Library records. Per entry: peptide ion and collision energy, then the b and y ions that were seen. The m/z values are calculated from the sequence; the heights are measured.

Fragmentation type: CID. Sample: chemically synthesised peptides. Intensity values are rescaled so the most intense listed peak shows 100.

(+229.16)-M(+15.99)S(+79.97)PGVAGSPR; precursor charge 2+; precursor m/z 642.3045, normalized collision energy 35
272.172	6	y2
359.204	2	y3
377.206	3	b1
416.225	6	y4
487.262	13	y5
544.204	18	b2
586.331	4	y6
698.278	2	b4
740.405	100	y8
797.347	8	b5
868.384	5	b6
907.403	1	y9
925.405	2	b7
1012.437	1	b8

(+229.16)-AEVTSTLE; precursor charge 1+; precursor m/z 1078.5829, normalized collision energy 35
301.207	2	b1
430.250	40	b2
529.318	45	b3
630.366	43	b4
717.398	42	b5
818.446	82	b6
931.530	100	b7

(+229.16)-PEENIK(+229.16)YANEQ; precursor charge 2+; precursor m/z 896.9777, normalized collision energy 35
456.266	9	b2
585.308	29	b3
624.262	1	y5
666.882	25	b7^2
699.351	11	b4
702.400	26	b8^2
759.422	33	b9^2
812.435	9	b5
823.943	100	b10^2
981.520	12	y6
1094.604	5	y7
1169.693	6	b6
1208.647	10	y8
1332.756	3	b7
1337.690	7	y9
1403.793	3	b8
1466.732	1	y10

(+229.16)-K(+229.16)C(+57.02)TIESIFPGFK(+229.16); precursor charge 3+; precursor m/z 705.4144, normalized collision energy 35
339.213	9	y4^2
376.276	14	y1
412.747	7	y5^2
424.757	4	b3^2
481.299	7	b4^2
523.344	8	y2
545.820	28	b5^2
577.326	1	y8^2
580.366	30	y3
587.428	2	b1
589.336	69	b6^2
633.868	3	y9^2
645.878	58	b7^2
677.418	100	y4
684.392	7	y10^2
719.412	69	b8^2
767.939	2	b9^2
796.450	5	b10^2
824.487	27	y5
848.506	1	b3
869.984	4	b11^2
937.571	3	y6
961.591	2	b4
1024.603	7	y7
1090.633	2	b5
1153.646	2	y8
1177.665	2	b6
1290.749	5	b7
1437.818	5	b8

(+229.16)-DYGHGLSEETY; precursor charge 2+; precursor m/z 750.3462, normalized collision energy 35
283.129	4	y2
345.197	18	b1
380.185	31	b5^2
412.171	3	y3
436.727	22	b6^2
480.243	12	b7^2
508.260	6	b2
544.764	46	b8^2
565.282	15	b3
609.285	100	b9^2
628.246	4	y5
659.809	67	b10^2
702.341	50	b4
741.330	7	y6
759.362	18	b5
798.352	6	y7
872.446	64	b6
935.411	6	y8
959.478	12	b7
992.432	3	y9
1088.521	17	b8
1155.495	10	y10
1217.564	7	b9

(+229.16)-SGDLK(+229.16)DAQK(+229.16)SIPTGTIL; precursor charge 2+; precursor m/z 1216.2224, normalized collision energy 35
489.251	18	b3
601.356	19	y6
602.335	6	b4
643.898	4	y10^2
714.440	4	y7
801.472	5	y8
815.990	21	b9^2
859.506	55	b10^2
916.048	100	b11^2
959.593	10	b5
964.575	4	b12^2
972.101	34	y14^2
1015.098	14	b13^2
1029.614	2	y15^2
1043.609	10	b14^2
1058.125	5	y16^2
1074.620	89	b6
1094.133	37	b15^2
1145.657	6	b7
1150.675	53	b16^2
1158.729	9	y9
1273.715	9	b8
1286.788	2	y10
1357.825	40	y11
1472.852	8	y12
1630.973	5	b9
1718.005	8	b10
1830.110	4	y13
1831.089	27	b11
1943.194	7	y14

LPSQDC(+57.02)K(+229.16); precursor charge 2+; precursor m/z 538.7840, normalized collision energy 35
211.144	3	b2
298.176	2	b3
376.276	13	y1
390.200	3	y4^2
426.235	5	b4
433.716	11	y5^2
482.242	100	y6^2
651.333	30	y3
701.292	2	b6
779.392	6	y4
866.424	20	y5

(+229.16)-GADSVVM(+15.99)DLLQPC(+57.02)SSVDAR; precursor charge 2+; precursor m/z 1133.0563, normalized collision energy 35
473.256	44	b3
560.288	8	b4
659.356	12	b5
758.425	16	b6
891.399	100	y8
905.460	8	b7
1019.457	24	y9
1020.487	44	b8
1245.626	60	y11
1246.655	44	b10
1360.653	8	y12
1374.714	68	b11
1507.688	8	y13
1606.756	8	y14
1792.857	28	y16

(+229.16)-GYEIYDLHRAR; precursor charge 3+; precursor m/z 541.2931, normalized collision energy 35
175.119	9	y1
246.156	5	y2
270.162	7	y4^2
287.192	1	b1
326.704	100	y5^2
384.217	5	y6^2
402.257	4	y3
450.255	5	b2
465.749	4	y7^2
522.291	57	y8^2
579.298	32	b3
586.812	4	y9^2
610.811	4	b8^2
652.400	5	y5
668.344	10	y10^2
688.862	14	b9^2
692.382	20	b4
724.380	28	b10^2
767.427	2	y6
855.445	3	b5
970.472	48	b6
1083.556	5	b7

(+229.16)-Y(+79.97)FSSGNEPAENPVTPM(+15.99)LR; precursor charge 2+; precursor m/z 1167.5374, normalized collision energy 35
473.200	11	b1
532.291	29	y4
620.268	6	b2
620.821	2	y11^2
633.339	20	y5
707.300	2	b3
732.407	2	y6
794.332	2	b4
814.391	2	y15^2
829.460	48	y7
851.354	4	b5
857.907	2	y16^2
931.441	2	y17^2
943.503	37	y8
965.397	26	b6
1072.546	9	y9
1094.439	100	b7
1143.583	4	y10
1191.492	3	b8
1240.635	65	y11
1262.529	11	b9
1369.678	10	y12
1391.572	43	b10
1483.721	4	y13
1505.615	61	b11
1540.742	7	y14
1602.667	2	b12
1627.774	4	y15
1701.736	27	b13
1714.807	5	y16
1802.784	3	b14
1861.875	6	y17

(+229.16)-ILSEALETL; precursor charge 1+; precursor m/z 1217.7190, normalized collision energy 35
343.254	1	b1
456.338	8	b2
543.370	6	b3
672.413	29	b4
743.450	46	b5
856.534	52	b6
985.577	100	b7
1086.624	57	b8

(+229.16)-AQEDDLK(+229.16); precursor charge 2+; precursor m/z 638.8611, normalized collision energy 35
301.207	8	b1
376.276	17	y1
429.266	8	b2
488.761	6	y6^2
489.360	100	y2
558.308	12	b3
604.387	39	y3
673.335	45	b4
719.414	14	y4
788.362	97	b5
848.456	6	y5
901.446	11	b6
976.515	7	y6